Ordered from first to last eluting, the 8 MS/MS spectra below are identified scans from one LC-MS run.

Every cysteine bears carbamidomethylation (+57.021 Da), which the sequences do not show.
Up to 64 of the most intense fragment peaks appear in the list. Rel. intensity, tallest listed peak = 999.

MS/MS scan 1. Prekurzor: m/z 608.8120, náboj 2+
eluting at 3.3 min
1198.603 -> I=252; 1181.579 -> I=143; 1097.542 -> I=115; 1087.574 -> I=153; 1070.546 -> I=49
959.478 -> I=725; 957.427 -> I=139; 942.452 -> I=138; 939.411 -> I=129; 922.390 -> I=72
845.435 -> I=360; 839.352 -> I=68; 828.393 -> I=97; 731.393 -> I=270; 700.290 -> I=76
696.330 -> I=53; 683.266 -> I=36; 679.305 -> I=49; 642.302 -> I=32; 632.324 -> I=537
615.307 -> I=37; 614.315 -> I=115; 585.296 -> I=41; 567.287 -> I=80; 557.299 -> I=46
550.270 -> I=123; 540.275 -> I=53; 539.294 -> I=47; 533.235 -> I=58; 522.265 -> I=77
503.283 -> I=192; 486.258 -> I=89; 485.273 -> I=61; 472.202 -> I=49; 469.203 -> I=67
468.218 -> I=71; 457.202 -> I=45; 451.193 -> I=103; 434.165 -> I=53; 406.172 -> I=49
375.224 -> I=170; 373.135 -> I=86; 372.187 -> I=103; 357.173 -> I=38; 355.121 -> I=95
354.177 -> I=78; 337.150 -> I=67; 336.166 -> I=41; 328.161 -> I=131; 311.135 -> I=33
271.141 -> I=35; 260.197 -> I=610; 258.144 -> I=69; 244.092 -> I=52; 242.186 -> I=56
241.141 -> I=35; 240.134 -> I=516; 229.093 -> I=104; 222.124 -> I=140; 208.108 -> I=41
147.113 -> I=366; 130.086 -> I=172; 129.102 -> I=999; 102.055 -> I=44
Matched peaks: a1 = 102.055, y1-H2O = 129.102, y1-NH3 = 130.086, y1 = 147.113, NN internal = 229.093, b2-H2O = 240.134, y2-H2O = 242.186, QD internal = 244.092, b2 = 258.144, y2 = 260.197, NNV internal = 328.161, b3-H2O = 354.177, EQD-H2O internal = 355.121, b3 = 372.187, EQD internal = 373.135, y3 = 375.224, NNVE internal = 457.202, b4-H2O = 468.218, b4-NH3 = 469.203, VEQD internal = 472.202, y4-H2O = 485.273, y4-NH3 = 486.258, y4 = 503.283, b5-H2O = 567.287, b5 = 585.296, y5-H2O = 614.315, y5 = 632.324, b6-H2O = 696.330, y6 = 731.393, y7 = 845.435, b8-H2O = 939.411, y8-NH3 = 942.452, b8 = 957.427, y8 = 959.478, y9-NH3 = 1070.546, y9 = 1087.574
Possible peptides:
1. EKNNVEQDLK [confident, 99%]
Backbone bonds with an ion: 9 of 9
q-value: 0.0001
Precursor neutral mass: 1215.609 Da

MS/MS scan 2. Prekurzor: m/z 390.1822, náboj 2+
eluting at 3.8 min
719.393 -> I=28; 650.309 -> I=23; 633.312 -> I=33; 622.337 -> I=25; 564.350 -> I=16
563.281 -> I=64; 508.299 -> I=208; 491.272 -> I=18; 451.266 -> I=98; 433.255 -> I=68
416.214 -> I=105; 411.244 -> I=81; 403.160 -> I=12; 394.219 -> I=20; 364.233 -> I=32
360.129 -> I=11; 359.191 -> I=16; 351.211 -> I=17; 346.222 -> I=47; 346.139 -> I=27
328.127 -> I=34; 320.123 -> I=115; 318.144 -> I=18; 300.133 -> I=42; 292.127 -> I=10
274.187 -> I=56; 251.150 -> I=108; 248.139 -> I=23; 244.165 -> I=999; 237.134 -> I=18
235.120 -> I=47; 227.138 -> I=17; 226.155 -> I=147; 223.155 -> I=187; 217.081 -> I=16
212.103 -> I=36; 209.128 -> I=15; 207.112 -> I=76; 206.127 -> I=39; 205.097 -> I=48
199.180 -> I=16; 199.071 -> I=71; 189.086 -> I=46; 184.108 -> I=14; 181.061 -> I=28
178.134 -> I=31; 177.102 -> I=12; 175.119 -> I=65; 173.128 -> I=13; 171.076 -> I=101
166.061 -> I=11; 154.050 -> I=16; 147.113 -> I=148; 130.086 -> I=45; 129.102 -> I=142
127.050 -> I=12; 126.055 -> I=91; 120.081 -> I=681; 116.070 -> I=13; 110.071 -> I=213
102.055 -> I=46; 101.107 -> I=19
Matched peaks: immonium K = 101.107, a1 = 102.055, immonium F = 120.081, y1-H2O = 129.102, y1-NH3 = 130.086, y1 = 147.113, FG-CO internal = 177.102, a2 = 189.086, b2-H2O = 199.071, FG internal = 205.097, b2 = 217.081, y2-H2O = 226.155, y2-NH3 = 227.138, y2 = 244.165, SFG internal = 292.127, FGD internal = 320.123, b3-H2O = 346.139, y3 = 359.191, b4-H2O = 403.160, y4 = 416.214, y5 = 563.281, y6 = 650.309
Possible peptides:
1. ESFGDPK [confident, 99%]
Backbone bonds with an ion: 6 of 6
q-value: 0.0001
Precursor neutral mass: 778.350 Da

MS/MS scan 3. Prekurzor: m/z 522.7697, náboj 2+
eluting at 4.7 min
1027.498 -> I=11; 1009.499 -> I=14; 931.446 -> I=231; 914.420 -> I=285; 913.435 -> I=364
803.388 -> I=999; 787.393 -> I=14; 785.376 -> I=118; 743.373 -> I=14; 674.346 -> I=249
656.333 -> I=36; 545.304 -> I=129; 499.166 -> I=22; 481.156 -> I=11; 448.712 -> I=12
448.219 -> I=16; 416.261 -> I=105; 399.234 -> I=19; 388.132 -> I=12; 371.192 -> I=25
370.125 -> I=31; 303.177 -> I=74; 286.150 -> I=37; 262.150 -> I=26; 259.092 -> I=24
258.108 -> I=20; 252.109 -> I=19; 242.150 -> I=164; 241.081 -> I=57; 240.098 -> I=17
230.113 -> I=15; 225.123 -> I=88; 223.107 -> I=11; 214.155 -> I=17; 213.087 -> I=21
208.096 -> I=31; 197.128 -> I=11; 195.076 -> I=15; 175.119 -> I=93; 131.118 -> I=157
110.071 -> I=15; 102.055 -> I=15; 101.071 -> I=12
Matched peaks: immonium Q = 101.071, immonium E = 102.055, y1 = 175.119, a2 = 214.155, b2-NH3 = 225.123, QE-CO internal = 230.113, QE-H2O internal = 240.098, EE-H2O internal = 241.081, b2 = 242.150, QE internal = 258.108, EE internal = 259.092, y2-NH3 = 286.150, y2 = 303.177, EEE-H2O internal = 370.125, b3 = 371.192, EEE internal = 388.132, y3-NH3 = 399.234, y3 = 416.261, y4 = 545.304, y5-H2O = 656.333, y5 = 674.346, y6-H2O = 785.376, y6 = 803.388, y7-H2O = 913.435, y7-NH3 = 914.420, y7 = 931.446
Possible peptides:
1. IQEEELQR [confident, 99%]
Backbone bonds with an ion: 7 of 7
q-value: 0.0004
Precursor neutral mass: 1043.525 Da

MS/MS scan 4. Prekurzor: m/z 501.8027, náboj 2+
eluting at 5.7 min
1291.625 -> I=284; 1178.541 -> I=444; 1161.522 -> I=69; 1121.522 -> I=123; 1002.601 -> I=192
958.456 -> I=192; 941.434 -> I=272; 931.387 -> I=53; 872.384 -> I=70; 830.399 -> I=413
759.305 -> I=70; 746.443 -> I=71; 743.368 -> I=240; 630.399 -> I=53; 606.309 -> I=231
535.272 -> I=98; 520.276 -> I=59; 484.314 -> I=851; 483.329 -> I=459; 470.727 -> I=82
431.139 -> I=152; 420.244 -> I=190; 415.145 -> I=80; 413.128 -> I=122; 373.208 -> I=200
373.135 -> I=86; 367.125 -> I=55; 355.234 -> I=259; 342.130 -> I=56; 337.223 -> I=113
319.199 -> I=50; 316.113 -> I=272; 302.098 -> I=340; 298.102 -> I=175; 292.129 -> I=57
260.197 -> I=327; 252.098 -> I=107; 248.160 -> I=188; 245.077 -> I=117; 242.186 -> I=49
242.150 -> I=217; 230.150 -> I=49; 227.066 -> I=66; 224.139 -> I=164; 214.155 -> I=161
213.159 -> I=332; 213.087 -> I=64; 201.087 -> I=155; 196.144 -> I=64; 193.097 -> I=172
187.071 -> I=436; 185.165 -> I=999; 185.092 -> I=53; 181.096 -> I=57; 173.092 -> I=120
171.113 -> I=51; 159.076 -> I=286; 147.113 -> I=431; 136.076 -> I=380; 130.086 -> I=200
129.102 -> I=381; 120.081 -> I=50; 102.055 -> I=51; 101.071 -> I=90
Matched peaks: immonium Q = 101.071, immonium E = 102.055, immonium F = 120.081, y1-H2O = 129.102, y1-NH3 = 130.086, y1 = 147.113, y3 = 373.208, b4 = 483.329, y4 = 520.276, b5 = 630.399, y6 = 746.443, precursor = 1002.601
Possible peptides:
1. KQILFPEK [fairly confident, 90%]
Backbone bonds with an ion: 4 of 7
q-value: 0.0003
Precursor neutral mass: 1001.591 Da

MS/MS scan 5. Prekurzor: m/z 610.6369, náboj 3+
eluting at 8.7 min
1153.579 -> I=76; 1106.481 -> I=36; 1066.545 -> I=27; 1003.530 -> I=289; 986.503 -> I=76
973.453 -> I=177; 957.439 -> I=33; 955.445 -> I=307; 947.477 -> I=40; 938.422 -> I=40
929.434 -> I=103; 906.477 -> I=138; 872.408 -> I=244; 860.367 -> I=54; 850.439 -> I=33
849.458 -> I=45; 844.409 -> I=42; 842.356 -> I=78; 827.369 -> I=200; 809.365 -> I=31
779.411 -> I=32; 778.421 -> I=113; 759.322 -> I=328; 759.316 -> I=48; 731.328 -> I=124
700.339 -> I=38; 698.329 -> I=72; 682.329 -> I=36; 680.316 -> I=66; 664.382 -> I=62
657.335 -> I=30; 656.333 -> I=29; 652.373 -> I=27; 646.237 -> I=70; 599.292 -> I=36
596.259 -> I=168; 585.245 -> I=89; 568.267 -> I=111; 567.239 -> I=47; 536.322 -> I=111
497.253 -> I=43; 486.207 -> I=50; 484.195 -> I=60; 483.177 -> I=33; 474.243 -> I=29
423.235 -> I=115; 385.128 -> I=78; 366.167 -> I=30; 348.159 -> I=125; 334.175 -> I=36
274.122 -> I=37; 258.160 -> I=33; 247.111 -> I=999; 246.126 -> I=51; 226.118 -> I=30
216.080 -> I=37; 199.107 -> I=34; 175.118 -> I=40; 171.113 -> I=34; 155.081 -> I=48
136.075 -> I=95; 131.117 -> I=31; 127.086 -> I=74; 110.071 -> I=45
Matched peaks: immonium H = 110.071, y1 = 175.118, PGA internal = 226.118, b3 = 385.128, y3 = 423.235, b4 = 484.195, y4 = 536.322, b5-H2O = 567.239, b5 = 585.245, y5 = 664.382, b6-H2O = 680.316, b6 = 698.329, y6 = 778.421, b7-H2O = 809.365, b7 = 827.369, y7 = 849.458, y8 = 906.477, y9-NH3 = 986.503, y9 = 1003.530
Possible peptides:
1. CSHVTLEPGANQITFR [confident, 99%]
Backbone bonds with an ion: 12 of 15
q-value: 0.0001
Precursor neutral mass: 1828.889 Da

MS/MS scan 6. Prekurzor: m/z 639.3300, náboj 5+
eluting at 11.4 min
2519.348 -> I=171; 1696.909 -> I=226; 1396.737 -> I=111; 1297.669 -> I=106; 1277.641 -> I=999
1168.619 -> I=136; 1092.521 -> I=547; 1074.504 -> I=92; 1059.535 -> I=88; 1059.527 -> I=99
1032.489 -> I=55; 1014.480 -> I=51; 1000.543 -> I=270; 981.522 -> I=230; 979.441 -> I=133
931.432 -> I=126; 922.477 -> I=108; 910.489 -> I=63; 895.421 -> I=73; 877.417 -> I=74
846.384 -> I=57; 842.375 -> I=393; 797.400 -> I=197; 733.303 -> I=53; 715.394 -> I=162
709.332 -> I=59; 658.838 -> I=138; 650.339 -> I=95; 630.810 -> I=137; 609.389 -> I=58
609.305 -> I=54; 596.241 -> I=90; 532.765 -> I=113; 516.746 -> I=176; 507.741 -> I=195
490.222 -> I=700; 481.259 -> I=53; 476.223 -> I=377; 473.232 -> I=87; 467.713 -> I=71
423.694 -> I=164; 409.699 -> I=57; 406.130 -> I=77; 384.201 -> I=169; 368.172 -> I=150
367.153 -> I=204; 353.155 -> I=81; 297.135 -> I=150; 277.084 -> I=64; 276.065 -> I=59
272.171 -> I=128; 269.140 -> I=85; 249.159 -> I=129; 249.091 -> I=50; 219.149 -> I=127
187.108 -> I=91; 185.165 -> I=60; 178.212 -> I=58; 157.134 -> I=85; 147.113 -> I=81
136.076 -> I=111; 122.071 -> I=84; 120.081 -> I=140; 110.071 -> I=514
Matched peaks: immonium H = 110.071, y2 = 272.171, y5 = 609.305, y12 2+ = 658.838, y13 2+ = 715.394, b14 2+ = 797.400, y8 = 922.477, y9 = 1059.535, b26 2+ = 1396.737, y16 = 1696.909, y23 = 2519.348
Possible peptides:
1. ADLCDVALRPQQEPGLISGIHAELHAEPR [fairly confident, 90%]
Backbone bonds with an ion: 10 of 28
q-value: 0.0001
Precursor neutral mass: 3191.614 Da

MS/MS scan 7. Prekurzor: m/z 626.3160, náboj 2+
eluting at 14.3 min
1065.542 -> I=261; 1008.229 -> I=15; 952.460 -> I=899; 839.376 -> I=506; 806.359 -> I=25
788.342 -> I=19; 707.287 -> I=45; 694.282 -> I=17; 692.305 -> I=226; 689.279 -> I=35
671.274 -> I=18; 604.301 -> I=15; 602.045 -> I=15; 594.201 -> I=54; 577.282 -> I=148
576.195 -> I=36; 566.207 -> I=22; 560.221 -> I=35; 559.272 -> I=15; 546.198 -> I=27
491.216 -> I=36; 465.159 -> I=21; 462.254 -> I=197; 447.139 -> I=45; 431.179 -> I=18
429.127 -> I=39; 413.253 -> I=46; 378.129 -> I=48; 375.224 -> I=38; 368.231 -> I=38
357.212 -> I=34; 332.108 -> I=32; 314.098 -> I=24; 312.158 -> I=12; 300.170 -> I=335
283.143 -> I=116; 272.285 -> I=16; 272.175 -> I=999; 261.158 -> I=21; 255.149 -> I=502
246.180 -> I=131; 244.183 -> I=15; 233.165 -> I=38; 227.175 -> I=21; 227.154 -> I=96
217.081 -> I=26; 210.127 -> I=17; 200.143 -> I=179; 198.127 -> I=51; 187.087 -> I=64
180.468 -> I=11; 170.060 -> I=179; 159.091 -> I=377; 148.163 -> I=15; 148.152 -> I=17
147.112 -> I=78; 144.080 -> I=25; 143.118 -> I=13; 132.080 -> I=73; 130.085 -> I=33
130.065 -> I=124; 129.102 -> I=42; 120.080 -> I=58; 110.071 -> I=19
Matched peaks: immonium F = 120.080, y1-H2O = 129.102, y1-NH3 = 130.085, y1 = 147.112, immonium W = 159.091, SE internal = 217.081, LL internal = 227.175, LF-CO internal = 233.165, y2 = 246.180, LF internal = 261.158, a2 = 272.175, b2 = 300.170, DSE-H2O internal = 314.098, DSE internal = 332.108, y3-H2O = 357.212, y3 = 375.224, FDD internal = 378.129, b3 = 413.253, DSEV internal = 431.179, y4 = 462.254, FDDS internal = 465.159, LFDD internal = 491.216, y5-H2O = 559.272, y5 = 577.282, y6 = 692.305, y7 = 839.376, y8 = 952.460, y9 = 1065.542
Possible peptides:
1. WLLFDDSEVK [confident, 99%]
Backbone bonds with an ion: 9 of 9
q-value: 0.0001
Precursor neutral mass: 1250.617 Da

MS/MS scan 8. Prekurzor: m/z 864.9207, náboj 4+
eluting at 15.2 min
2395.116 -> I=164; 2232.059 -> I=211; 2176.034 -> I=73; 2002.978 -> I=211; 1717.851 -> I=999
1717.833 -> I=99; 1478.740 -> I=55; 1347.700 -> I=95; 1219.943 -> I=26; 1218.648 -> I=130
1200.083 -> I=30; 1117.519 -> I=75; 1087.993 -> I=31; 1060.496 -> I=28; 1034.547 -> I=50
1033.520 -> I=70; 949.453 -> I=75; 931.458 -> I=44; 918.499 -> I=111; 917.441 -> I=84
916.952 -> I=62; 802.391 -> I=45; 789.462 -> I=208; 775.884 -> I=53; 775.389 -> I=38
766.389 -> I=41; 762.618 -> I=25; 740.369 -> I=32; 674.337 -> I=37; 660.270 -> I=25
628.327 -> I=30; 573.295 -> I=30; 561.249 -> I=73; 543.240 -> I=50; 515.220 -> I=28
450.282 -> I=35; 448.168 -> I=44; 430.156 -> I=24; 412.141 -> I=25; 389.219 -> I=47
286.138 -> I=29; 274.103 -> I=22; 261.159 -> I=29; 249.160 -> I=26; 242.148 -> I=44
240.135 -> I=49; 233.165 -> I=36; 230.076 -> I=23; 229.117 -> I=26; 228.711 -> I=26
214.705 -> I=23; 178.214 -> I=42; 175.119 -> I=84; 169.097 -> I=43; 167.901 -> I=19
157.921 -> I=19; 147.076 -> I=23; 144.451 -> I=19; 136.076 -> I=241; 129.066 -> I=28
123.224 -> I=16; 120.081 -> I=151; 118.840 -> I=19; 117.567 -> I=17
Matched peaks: immonium F = 120.081, immonium Y = 136.076, a2 = 147.076, PA internal = 169.097, y1 = 175.119, DI internal = 229.117, GGD internal = 230.076, FI-CO internal = 233.165, PAA internal = 240.135, IQ internal = 242.148, FI internal = 261.159, TGD internal = 274.103, GDI internal = 286.138, IQF internal = 389.219, b5-H2O = 430.156, b5 = 448.168, y3 = 450.282, b6-H2O = 543.240, b6 = 561.249, y15 3+ = 573.295, b7 = 674.337, y13-H2O 2+ = 766.389, y13 2+ = 775.389, y13 2+ isotope = 775.884, y6 = 789.462, b8 = 802.391, y16 2+ = 916.952, y7 = 918.499, b9-H2O = 931.458, b9 = 949.453, y8 = 1033.520, y10 = 1218.648, y11 = 1347.700, y12 = 1478.740, y15 = 1717.851, y18 = 2002.978, y21 = 2232.059, y22 = 2395.116
Possible peptides:
1. SSTGDIIQFIYGGDGLDPAAMEGKDEPLEFKR [confident, 99%]
Backbone bonds with an ion: 19 of 31
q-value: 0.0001
Precursor neutral mass: 3455.654 Da

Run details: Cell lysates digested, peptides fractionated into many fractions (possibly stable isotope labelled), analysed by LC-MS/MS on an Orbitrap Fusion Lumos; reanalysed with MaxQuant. Peptides were generated by digestion with trypsin. Analysis was carried out on Orbitrap Fusion Lumos.